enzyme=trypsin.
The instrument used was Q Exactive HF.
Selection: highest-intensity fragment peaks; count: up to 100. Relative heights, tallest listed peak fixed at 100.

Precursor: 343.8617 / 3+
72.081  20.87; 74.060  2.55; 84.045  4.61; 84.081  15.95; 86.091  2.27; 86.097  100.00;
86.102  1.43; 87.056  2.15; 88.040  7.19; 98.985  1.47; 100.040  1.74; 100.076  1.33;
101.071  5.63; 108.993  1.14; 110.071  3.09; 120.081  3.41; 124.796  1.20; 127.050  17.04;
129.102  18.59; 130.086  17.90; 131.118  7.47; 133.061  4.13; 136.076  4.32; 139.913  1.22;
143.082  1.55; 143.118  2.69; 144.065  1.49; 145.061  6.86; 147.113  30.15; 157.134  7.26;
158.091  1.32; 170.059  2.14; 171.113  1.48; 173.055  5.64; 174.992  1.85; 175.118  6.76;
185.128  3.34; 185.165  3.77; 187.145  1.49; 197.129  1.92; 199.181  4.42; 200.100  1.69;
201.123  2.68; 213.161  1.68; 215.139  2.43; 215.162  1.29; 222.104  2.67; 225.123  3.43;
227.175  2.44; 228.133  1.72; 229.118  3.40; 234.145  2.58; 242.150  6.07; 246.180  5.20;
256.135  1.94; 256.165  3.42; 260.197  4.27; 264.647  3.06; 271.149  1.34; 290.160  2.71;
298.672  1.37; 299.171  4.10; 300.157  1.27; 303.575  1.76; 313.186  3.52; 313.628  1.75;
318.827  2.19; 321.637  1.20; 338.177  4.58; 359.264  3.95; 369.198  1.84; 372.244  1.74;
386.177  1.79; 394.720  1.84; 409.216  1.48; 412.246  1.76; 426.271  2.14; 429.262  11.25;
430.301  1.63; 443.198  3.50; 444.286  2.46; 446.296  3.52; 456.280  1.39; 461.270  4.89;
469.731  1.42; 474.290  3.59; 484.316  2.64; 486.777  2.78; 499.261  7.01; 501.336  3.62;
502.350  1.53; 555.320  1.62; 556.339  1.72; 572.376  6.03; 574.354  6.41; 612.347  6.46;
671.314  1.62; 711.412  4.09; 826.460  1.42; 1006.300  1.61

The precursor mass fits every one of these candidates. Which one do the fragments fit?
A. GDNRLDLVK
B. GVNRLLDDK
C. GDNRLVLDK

Candidate A. Count of matched b and y ions: 12 for A, 3 for B and 9 for C.

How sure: 0.99
Interpreted peaks: imm(V) = 72.081, y1^2 = 74.060, imm(K-17) = 84.081, imm(L/I) = 86.097, imm(N) = 87.056, imm(D) = 88.040, y1-18 = 129.102, y1-17 = 130.086, a2 = 145.061, y1 = 147.113, b2 = 173.055, int(LV-28) = 185.165, int(LD-28) = 201.123, int(LV) = 213.161, b4^2 = 222.104, int(LD) = 229.118, y2 = 246.180, int(NR) = 271.149, y3 = 359.264, y6^2 = 372.244, int(DNR) = 386.177, y7^2 = 429.262, b4 = 443.198, y4-18 = 456.280, y4 = 474.290, y8^2 = 486.777, int(DNRL) = 499.261, b6 = 671.314